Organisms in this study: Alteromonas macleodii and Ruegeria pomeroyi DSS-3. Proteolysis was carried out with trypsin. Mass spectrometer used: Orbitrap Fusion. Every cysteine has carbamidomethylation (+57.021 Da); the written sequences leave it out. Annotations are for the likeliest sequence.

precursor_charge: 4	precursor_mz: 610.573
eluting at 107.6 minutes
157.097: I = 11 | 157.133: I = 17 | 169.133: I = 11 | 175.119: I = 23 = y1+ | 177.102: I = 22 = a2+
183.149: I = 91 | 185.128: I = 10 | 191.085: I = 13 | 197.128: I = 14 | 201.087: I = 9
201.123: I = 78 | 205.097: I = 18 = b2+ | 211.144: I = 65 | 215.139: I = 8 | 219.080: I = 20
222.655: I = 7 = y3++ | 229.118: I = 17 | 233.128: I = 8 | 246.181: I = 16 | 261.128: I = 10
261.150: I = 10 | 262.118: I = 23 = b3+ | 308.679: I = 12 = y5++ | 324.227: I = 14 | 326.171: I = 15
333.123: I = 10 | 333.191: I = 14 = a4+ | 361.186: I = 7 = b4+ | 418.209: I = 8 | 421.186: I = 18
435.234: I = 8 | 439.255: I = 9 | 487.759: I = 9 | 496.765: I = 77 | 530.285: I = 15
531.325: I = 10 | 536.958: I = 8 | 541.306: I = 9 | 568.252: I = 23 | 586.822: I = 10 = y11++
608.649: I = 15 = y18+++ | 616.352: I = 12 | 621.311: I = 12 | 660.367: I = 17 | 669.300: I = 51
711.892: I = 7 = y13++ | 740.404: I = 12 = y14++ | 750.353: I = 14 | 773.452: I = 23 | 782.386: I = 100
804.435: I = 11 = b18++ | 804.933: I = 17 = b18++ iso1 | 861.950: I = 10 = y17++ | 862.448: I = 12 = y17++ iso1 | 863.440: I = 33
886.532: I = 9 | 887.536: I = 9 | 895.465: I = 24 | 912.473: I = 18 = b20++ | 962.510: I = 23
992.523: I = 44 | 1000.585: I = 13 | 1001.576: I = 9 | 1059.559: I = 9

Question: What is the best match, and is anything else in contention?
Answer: GFGVVGVTDGAGHLAGIVTDGDLRR, probability 99%
Apparently also in the isolation window: DLPILTFCNK, 2+, precursor 610.82. Ions: b2+ at 229.118; b3+ at 326.171; y3+ at 421.186; b4+ at 439.255; y4+ at 568.252; y5+ at 669.300; y6+ at 782.386; y7+ at 895.465; y8+ at 992.523